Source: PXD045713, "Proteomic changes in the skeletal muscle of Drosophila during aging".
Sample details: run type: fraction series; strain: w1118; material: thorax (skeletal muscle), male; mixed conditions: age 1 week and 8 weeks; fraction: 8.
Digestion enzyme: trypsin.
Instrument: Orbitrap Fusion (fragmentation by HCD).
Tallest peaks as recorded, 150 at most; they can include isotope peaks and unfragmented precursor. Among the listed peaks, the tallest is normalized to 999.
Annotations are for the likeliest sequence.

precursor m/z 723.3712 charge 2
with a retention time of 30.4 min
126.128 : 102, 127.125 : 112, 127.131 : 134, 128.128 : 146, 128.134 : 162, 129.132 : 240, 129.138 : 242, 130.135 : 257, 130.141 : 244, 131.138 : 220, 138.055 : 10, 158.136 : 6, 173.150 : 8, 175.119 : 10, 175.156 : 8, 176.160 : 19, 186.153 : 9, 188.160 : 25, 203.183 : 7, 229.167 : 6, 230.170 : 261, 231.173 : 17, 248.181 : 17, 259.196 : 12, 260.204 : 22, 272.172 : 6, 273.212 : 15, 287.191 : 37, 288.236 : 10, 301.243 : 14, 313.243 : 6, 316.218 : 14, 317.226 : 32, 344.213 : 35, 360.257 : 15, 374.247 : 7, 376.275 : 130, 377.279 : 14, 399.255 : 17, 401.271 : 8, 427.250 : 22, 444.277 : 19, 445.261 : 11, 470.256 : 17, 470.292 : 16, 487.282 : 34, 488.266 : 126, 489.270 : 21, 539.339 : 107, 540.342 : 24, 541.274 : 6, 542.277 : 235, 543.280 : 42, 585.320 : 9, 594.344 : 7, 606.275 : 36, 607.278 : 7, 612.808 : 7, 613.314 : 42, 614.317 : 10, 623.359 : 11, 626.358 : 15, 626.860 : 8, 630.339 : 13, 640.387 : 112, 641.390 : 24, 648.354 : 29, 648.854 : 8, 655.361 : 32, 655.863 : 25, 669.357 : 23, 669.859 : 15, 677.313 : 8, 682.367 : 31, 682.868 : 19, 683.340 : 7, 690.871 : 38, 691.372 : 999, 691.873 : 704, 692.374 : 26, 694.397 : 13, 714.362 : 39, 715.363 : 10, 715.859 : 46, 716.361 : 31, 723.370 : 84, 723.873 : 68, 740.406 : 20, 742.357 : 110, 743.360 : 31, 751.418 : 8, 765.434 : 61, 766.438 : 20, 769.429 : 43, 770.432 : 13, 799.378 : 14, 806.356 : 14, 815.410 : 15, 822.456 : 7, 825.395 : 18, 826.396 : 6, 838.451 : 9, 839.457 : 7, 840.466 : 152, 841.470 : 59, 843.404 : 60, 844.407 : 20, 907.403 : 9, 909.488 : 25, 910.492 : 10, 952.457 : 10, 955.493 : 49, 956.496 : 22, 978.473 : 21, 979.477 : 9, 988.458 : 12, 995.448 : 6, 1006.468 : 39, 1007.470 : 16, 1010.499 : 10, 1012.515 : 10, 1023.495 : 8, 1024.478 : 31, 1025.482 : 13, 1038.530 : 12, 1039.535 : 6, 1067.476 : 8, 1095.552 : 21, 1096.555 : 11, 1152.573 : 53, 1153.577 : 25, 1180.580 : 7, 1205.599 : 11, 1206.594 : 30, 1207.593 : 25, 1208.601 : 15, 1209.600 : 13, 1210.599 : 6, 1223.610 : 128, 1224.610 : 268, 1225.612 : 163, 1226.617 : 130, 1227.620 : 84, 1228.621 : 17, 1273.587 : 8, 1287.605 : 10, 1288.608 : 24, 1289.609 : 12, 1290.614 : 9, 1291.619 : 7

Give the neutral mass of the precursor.
1444.728 Da. Working: subtract the proton mass 1.00728 from the m/z, then multiply by 2.

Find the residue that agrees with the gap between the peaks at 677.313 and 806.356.
gap=129.043; residue=glutamate (E); residue mass=129.043

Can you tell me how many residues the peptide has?
9 residues.

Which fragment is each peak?
376.28 y1 +K(tmt), 539.34 y2 +Y, 640.39 y3 +T, 769.43 y4 +E, 840.47 y5 +A, 955.49 y6 +D, 287.19 b1 +(tmt)-G, 344.21 b2 +G, 606.28 b4 +M(ox)D, 677.31 b5 +A, 806.36 b6 +E, 907.40 b7 +T, 623.36 y3-NH3, 751.42 y4-H2O, 822.46 y5-H2O, 1038.53 y7-CH4SO, 1095.55 y8-CH4SO, 427.25 b3-CH4SO, 542.28 b4-CH4SO, 613.31 b5-CH4SO, 742.36 b6-CH4SO, 843.40 b7-CH4SO, 1006.47 b8-CH4SO, 259.20 a1, 316.22 a2, 691.37 precursor-CH4SO²⁺, 714.36 precursor-H2O²⁺, 723.37 precursor²⁺, 230.17 whole tag, 126.13 reporter, 127.13 reporter, 127.13 reporter, 128.13 reporter, 128.13 reporter, 129.13 reporter, 129.14 reporter, 130.14 reporter, 130.14 reporter, 131.14 reporter, 231.17 whole tag M+1, 377.28 y1 M+1, 540.34 y2 M+1, 543.28 b4-CH4SO M+1, 607.28 b4 M+1, 614.32 b5-CH4SO M+1, 641.39 y3 M+1, 691.87 precursor-CH4SO²⁺ M+1, 692.37 precursor-CH4SO²⁺ M+2, 723.87 precursor²⁺ M+1, 743.36 b6-CH4SO M+1, 770.43 y4 M+1, 841.47 y5 M+1, 844.41 b7-CH4SO M+1, 956.50 y6 M+1, 1007.47 b8-CH4SO M+1, 1039.54 y7-CH4SO M+1, 1096.56 y8-CH4SO M+1

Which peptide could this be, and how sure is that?
(tmt)-GGM(ox)DAETYK(tmt)
Posterior probability: 99%
Also possible: none